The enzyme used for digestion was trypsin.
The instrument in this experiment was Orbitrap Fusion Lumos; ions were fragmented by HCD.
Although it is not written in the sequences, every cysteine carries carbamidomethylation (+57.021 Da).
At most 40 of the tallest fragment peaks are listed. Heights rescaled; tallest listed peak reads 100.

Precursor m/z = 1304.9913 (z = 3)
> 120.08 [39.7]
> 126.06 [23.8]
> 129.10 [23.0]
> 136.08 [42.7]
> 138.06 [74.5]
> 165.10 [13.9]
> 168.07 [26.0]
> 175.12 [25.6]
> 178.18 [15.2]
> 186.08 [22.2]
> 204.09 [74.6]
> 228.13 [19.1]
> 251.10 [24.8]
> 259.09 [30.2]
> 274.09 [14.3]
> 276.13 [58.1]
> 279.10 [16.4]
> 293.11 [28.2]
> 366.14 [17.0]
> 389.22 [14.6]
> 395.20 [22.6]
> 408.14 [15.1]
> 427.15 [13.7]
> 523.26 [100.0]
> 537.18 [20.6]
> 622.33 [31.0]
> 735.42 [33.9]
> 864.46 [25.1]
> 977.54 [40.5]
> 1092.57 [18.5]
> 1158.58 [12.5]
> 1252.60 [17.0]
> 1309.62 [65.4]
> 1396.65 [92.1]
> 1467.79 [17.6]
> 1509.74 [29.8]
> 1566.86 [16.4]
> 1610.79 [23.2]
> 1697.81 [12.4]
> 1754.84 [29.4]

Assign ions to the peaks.
120.08  immonium F
136.08  immonium Y
175.12  y1
228.13  internal-VQ
276.13  b2
389.22  b3
395.20  y3
523.26  y5
622.33  y6
735.42  y7
864.46  y8
977.54  y9
1092.57  y10
1158.58  b11
1252.60  y11
1309.62  y12
1396.65  y13
1467.79  b14
1509.74  y14
1566.86  b15
1610.79  y15
1697.81  y16
1754.84  y17

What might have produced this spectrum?
FQLSEGPSKPSPLVVQFTSEGSTLSGCDIELVGAGYR
Estimated probability: 99%

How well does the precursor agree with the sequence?
Compared with the calculated m/z (1304.9823), the error amounts to +6.9 ppm.

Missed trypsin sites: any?
None.

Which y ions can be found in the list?
y1, y3, y5, y6, y7, y8, y9, y10, y11, y12, y13, y14, y15, y16 and y17.